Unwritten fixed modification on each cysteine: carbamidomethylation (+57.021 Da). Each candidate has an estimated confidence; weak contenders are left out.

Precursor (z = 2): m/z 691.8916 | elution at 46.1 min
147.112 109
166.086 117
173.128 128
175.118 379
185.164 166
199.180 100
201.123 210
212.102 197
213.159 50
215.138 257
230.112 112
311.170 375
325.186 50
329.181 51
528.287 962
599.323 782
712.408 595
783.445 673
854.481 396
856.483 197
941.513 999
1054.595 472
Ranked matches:
- AASVLSAALAPAGQR (prob. 0.99)
Modified residues: none
Elemental formula: C59H103N19O19
Precursor mass error: +0.6 ppm
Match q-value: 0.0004
Precursor neutral mass: 1381.769 Da
Residues whose order the peaks leave open: A1-S3, P11-Q14
Peak labels:
mz,ion
175.118,y1
528.287,y5
599.323,y6
712.408,y7
783.445,y8
854.481,y9
941.513,y10
1054.595,y11
230.112,b3
329.181,b4
212.102,b3-H2O
311.170,b4-H2O
173.128,internal-LS-CO
185.164,internal-VL-CO
201.123,internal-LS
213.159,internal-VL

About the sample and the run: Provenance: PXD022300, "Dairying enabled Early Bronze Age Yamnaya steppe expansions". The sample: organism: Homo sapiens; material: dental calculus (ancient). Enzyme: trypsin. These spectra were measured on Q Exactive HF.